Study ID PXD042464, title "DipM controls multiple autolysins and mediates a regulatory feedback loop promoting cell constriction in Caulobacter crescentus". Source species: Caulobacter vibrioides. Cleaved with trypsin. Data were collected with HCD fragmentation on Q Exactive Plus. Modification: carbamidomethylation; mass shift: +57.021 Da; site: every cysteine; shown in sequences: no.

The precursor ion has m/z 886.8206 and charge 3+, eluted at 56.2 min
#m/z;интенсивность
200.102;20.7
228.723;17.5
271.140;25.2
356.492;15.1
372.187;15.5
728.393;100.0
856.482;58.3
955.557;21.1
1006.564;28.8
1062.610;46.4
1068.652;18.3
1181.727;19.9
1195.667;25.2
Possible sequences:
* AAQTYLADEKSWLLLVKPEAAAAAK, 90%
Mods: none; Chemical formula: C122H196N30O36; Theoretical neutral mass: 2657.4429 Da; Error: -1.1 ppm; Bonds covered: 8 of 24; Measured neutral mass: 2657.440 Da; Order not shown by the fragments: A1-Q3, L6-L13, P18-K25
Peak assignments:
  200.102 int(AQ)
  271.140 b(3)
  372.187 b(4)
  728.393 y(8)
  856.482 y(9)
  955.557 y(10)
  1062.610 y(20)^2
  1068.652 y(11)
  1181.727 y(12)